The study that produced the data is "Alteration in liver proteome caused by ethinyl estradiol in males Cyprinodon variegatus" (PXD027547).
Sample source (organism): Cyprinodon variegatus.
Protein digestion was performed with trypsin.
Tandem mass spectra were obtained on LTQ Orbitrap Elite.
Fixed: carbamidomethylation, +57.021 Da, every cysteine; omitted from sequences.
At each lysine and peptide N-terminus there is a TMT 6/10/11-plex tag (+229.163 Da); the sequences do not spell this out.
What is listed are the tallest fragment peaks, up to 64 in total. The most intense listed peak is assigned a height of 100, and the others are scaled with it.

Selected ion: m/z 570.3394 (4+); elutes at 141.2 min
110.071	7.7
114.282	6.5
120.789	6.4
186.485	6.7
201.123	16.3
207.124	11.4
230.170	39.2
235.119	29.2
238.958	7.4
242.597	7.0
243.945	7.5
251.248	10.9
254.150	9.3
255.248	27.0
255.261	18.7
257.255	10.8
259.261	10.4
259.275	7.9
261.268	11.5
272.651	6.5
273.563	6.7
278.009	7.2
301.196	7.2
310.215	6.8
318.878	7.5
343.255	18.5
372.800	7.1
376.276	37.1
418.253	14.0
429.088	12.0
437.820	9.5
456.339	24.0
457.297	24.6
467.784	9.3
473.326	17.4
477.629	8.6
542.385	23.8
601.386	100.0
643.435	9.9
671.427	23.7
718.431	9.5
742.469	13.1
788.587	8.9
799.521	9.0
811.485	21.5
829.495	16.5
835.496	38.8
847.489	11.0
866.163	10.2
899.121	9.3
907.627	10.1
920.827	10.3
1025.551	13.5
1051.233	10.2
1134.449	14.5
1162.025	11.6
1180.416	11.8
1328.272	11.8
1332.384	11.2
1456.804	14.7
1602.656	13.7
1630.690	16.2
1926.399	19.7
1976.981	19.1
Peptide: IINTASMASLIVPHPQK
Estimated confidence: confident
Modified residues: only the fixed ones
Theoretical neutral mass: 2277.3285 Da
Precursor error: +0.0 ppm
Share of listed intensity explained: 42%
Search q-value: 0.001
Order not fixed by the main ion series: N3-T4, M7-I11, P13-H14, P15-Q16
Fragment matches:
110.071	7.7 = Imm-H
114.282	6.5 = none
120.789	6.4 = none
186.485	6.7 = none
201.123	16.3 = none
207.124	11.4 = none
230.170	39.2 = intact tag
235.119	29.2 = none
238.958	7.4 = none
242.597	7.0 = none
243.945	7.5 = none
251.248	10.9 = none
254.150	9.3 = none
255.248	27.0 = none
255.261	18.7 = none
257.255	10.8 = none
259.261	10.4 = none
259.275	7.9 = none
261.268	11.5 = none
272.651	6.5 = none
273.563	6.7 = none
278.009	7.2 = none
301.196	7.2 = y3++
310.215	6.8 = internal IVP
318.878	7.5 = none
343.255	18.5 = b1
372.800	7.1 = none
376.276	37.1 = y1
418.253	14.0 = y5++
429.088	12.0 = none
437.820	9.5 = none
456.339	24.0 = b2
457.297	24.6 = none
467.784	9.3 = y6++
473.326	17.4 = none
477.629	8.6 = none
542.385	23.8 = a3
601.386	100.0 = y3
643.435	9.9 = a4
671.427	23.7 = b4
718.431	9.5 = none
742.469	13.1 = b5
788.587	8.9 = none
799.521	9.0 = none
811.485	21.5 = b6-H2O
829.495	16.5 = b6
835.496	38.8 = y5
847.489	11.0 = none
866.163	10.2 = none
899.121	9.3 = none
907.627	10.1 = none
920.827	10.3 = none
1025.551	13.5 = none
1051.233	10.2 = none
1134.449	14.5 = none
1162.025	11.6 = none
1180.416	11.8 = none
1328.272	11.8 = none
1332.384	11.2 = none
1456.804	14.7 = none
1602.656	13.7 = none
1630.690	16.2 = none
1926.399	19.7 = none
1976.981	19.1 = none